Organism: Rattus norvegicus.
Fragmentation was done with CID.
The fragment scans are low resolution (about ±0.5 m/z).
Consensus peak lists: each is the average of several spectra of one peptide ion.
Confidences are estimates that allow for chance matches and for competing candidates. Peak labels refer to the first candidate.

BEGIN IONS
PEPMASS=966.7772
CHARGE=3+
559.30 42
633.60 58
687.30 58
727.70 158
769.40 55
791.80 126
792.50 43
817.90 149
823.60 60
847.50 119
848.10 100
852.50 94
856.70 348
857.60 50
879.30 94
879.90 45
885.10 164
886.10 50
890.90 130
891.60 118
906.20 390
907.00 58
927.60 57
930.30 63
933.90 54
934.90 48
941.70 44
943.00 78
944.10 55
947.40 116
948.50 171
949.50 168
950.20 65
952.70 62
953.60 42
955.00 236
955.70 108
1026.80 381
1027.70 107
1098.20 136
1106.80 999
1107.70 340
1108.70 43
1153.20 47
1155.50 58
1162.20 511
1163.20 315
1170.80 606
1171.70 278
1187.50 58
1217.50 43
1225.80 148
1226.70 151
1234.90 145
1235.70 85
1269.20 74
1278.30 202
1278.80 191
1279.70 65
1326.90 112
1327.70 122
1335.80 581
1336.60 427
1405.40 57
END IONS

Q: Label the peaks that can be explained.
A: 1106.80 [y18(2+)], 1170.80 [y19(2+)], 1335.80 [y22(2+)], 906.20 [y15(2+)], 1026.80 [y17(2+)], 856.70 [y14(2+)], 1278.30 [y21(2+)], 727.70 [y12(2+)], 1225.80 [y20-18(2+)], 1234.90 [y20(2+)], 890.90 [y22(3+)], 791.80 [y13(2+)], 847.50 [b7 or y14-18(2+)], 852.50 [y21(3+)], 1155.50 [y9], 687.30 [b6], 1187.50 [b10], 769.40 [y6], 559.30 [b5]

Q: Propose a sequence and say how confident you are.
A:
#1 VEDSQQC[Carbamidomethyl]LQVEEGLQEEQHQESLR	99%

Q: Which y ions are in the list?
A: y6, y9, y12, y13, y14, y15, y17, y18, y19, y20, y21 and y22.

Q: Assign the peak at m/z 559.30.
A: Peak m/z 559.30 -> b5: the first 5 residues (VEDSQ), charge 1+.